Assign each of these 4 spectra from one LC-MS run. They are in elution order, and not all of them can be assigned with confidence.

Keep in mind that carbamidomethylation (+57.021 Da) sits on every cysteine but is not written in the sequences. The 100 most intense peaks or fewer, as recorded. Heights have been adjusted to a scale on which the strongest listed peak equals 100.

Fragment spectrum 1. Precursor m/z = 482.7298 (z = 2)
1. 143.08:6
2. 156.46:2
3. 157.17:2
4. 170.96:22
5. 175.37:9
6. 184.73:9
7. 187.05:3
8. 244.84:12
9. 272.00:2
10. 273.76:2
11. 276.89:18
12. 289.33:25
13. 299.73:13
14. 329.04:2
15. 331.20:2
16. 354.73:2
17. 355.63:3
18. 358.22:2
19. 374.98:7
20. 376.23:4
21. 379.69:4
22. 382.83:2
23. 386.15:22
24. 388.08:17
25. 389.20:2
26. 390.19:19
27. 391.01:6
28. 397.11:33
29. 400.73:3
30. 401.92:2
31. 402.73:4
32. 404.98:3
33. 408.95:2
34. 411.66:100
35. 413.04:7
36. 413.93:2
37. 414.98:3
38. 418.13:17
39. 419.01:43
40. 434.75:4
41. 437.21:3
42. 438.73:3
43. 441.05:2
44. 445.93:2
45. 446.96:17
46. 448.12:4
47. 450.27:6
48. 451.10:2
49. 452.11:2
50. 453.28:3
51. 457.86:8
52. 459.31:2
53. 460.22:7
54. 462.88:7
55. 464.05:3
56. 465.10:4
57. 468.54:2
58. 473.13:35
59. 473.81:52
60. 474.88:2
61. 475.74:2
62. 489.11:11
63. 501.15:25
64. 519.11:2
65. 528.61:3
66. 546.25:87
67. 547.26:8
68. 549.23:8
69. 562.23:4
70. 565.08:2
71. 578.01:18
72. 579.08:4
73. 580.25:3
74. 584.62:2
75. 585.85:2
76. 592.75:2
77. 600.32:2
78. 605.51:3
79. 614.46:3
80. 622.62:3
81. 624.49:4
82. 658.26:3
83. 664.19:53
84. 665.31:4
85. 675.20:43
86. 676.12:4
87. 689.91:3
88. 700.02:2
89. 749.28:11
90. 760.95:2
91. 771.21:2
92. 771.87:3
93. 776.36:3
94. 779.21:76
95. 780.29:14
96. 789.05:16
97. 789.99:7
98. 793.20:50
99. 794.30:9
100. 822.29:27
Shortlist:
#1 AAFEGAENR (confidence 99%)
Precursor mass error: +4.2 ppm
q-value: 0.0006
Labelled peaks:
- 418.13: y3
- 489.11: y4
- 546.25: y5
- 675.20: y6
- 822.29: y7
- 411.66: y7^2
- 143.08: b2
- 419.01: b4
- 473.81: prec-18^2

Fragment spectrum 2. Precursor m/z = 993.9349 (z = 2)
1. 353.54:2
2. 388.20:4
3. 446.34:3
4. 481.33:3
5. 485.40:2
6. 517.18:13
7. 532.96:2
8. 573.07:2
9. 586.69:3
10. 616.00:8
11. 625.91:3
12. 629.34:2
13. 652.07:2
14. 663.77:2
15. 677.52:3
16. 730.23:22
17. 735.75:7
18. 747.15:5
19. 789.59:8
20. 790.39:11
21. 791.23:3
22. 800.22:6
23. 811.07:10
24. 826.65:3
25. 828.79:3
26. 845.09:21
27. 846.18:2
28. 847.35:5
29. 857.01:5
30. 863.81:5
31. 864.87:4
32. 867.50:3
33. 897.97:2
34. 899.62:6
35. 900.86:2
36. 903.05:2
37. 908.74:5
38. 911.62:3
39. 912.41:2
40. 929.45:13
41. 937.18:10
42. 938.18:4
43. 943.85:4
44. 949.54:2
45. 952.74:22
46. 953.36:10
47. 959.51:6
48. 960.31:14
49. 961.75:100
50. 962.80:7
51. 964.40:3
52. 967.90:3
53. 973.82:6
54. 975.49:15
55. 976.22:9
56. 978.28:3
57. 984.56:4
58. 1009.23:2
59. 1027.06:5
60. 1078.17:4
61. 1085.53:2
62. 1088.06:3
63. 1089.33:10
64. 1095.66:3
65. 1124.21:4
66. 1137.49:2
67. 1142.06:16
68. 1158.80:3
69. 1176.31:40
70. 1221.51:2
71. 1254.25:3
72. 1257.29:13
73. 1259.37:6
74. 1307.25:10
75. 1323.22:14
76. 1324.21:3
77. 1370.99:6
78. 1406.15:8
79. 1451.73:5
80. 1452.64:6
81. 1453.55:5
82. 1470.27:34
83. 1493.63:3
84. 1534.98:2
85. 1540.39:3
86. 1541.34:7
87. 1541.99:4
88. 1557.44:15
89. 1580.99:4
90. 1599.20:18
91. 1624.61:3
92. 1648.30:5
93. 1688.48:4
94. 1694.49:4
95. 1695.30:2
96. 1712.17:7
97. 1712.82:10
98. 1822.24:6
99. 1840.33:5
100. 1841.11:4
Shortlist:
#1 IGQM[Oxidation]SMM[Oxidation]SEDDNVELQK (confidence 55%)
#2 IGQM[Oxidation]SM[Oxidation]MSEDDNVELQK (confidence 40%)
Labelled peaks, taking the likeliest candidate:
- 388.20: y3
- 517.18: y4
- 616.00: y5
- 730.23: y6
- 845.09: y7
- 960.31: y8
- 1089.33: y9
- 1176.31: y10
- 1323.22: y11
- 1541.34: y13
- 1688.48: y14
- 908.74: y15^2
- 937.18: y16^2
- 532.96: b5
- 811.07: b7
- 1027.06: b9
- 1142.06: b10
- 1257.29: b11
- 1470.27: b13
- 1599.20: b14
- 1009.23: b9-18
- 1124.21: b10-18
- 1694.49: b15-18
- 846.18: y7+i
- 1324.21: y11+i

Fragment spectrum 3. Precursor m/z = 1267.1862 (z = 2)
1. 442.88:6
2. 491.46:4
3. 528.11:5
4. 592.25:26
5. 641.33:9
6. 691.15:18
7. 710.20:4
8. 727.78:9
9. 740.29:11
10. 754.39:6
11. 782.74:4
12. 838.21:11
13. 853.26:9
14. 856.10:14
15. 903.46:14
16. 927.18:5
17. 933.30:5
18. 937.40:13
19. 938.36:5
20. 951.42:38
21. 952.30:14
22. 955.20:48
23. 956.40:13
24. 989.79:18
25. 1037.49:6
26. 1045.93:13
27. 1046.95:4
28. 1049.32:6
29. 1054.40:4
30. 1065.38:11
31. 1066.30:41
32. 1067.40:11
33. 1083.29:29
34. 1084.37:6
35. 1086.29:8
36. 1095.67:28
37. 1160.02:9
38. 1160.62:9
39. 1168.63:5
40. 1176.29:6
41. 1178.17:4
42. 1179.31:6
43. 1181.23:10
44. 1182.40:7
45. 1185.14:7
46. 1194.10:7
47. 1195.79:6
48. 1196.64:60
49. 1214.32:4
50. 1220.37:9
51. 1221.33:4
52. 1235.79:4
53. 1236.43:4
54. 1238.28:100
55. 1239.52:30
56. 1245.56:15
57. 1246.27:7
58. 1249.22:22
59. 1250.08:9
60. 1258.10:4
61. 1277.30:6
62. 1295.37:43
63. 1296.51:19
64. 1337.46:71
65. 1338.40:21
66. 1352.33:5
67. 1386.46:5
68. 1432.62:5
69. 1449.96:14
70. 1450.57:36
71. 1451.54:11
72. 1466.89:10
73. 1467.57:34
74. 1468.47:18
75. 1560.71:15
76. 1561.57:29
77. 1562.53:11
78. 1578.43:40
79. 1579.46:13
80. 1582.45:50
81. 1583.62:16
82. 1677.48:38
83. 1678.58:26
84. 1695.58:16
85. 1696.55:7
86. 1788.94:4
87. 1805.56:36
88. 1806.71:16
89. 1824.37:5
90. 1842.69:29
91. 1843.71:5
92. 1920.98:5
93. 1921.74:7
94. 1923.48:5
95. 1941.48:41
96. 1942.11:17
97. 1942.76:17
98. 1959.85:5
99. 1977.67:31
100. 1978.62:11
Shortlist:
#1 LTEVLGDKVQIVGDDLFVTNTEK (confidence 99%)
Precursor mass error: +10.1 ppm
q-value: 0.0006
Labelled peaks:
- 592.25: y5
- 691.15: y6
- 951.42: y8
- 1066.30: y9
- 1181.23: y10
- 1238.28: y11
- 1337.46: y12
- 1450.57: y13
- 1578.43: y14
- 1677.48: y15
- 1805.56: y16
- 903.46: y16^2
- 1977.67: y18
- 1045.93: y19^2
- 1095.67: y20^2
- 1160.02: y21^2
- 442.88: b4
- 856.10: b8
- 955.20: b9
- 1083.29: b10
- 1196.64: b11
- 1295.37: b12
- 1352.33: b13
- 1467.57: b14
- 1582.45: b15
- 1695.58: b16
- 1842.69: b17
- 933.30: y8-18
- 1049.32: y9-17
- 1220.37: y11-18
- 1432.62: y13-18
- 1561.57: y14-17
- 1959.85: y18-18
- 710.20: b7-18
- 937.40: b9-18
- 1065.38: b10-18
- 1179.31: b11-17
- 528.11: a5
- 927.18: a9
- 838.21: y7 or b8-18
- 1258.10: prec-18^2
- 952.30: y8+i
- 1067.40: y9+i
- 1084.37: b10+i
- 1182.40: y10+i
- 1296.51: b12+i
- 1338.40: y12+i
- 1451.54: y13+i
- 1468.47: b14+i
- 1562.53: y14-17+i
- 1579.46: y14+i
- 1583.62: b15+i
- 1696.55: b16+i
- 1806.71: y16+i
- 1843.71: b17+i
- 1978.62: y18+i

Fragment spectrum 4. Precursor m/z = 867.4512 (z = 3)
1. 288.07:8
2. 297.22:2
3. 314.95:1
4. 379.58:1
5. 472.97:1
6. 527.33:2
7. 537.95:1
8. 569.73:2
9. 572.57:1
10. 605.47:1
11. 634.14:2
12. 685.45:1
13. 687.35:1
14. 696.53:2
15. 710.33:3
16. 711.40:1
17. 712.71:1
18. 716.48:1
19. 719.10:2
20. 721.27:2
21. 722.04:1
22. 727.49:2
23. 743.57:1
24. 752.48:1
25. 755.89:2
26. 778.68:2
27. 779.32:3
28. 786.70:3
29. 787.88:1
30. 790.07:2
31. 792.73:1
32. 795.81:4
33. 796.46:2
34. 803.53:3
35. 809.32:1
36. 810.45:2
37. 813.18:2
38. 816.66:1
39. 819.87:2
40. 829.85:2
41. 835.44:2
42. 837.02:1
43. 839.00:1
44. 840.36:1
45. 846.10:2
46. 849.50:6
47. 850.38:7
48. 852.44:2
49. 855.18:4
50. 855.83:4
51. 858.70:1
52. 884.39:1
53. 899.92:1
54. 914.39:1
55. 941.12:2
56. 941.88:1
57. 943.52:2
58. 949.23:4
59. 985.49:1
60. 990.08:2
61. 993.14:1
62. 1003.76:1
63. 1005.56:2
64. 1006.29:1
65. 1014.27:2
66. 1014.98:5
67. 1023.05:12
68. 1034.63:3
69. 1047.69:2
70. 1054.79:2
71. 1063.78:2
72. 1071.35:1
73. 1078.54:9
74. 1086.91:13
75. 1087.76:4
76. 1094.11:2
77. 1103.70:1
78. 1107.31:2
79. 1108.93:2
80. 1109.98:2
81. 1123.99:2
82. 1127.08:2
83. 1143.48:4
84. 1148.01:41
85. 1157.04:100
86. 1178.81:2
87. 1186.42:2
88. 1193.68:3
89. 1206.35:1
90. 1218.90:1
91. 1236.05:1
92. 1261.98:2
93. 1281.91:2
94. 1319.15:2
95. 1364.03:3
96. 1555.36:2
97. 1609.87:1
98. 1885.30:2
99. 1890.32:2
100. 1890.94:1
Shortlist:
#1 ENAIQFMDSLKLASNEVHVADIR (confidence 99%)
Precursor mass error: +9.7 ppm
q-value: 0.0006
Labelled peaks:
- 288.07: y2
- 710.33: y6
- 1023.05: y18^2
- 1086.91: y19^2
- 1143.48: y20^2
- 949.23: b8
- 1157.04: b21^2
- 1148.01: b21-18^2
- 1078.54: y19-17^2 or y19-18^2
- 711.40: y6+i

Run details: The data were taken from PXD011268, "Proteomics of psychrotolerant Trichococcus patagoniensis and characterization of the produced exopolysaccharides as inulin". Source organism: Trichococcus patagoniensis. Recorded for this sample: strain: DSM 18806T; material: cells; treatment: growth at 0 °C; extract: French press lysate, in-gel tryptic digest; fraction: gel slice c. Proteins were cut into peptides with trypsin. The instrument was LTQ Orbitrap, and the fragmentation method was CID. Low-resolution MS/MS; allow 0.5 m/z on fragment masses.